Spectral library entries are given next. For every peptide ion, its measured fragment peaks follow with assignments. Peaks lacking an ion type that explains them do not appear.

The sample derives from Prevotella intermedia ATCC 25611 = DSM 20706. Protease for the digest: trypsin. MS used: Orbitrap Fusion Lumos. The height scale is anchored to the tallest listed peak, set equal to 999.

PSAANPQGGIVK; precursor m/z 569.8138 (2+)
698.420 999 [y7]
1041.568 434 [y11]
185.092 367 [b2]
812.463 328 [y8]
256.129 313 [b3]
955.539 303 [y10 isotope]
238.119 287 [b3-H2O]
954.536 287 [y10]
883.499 270 [y9]
147.113 259 [y1]
327.166 256 [b4]
157.097 226 [a2]
441.209 206 [b5]
424.183 191 [b5-NH3]
167.081 188 [b2-H2O]
473.309 179 [y5]
129.102 165 [y1-H2O]
453.246 130 [internal PQGGI]
246.181 125 [y2]
299.171 107 [a4]
130.086 84 [y1-NH3]
226.119 71 [internal PQ]
Reliability: 99%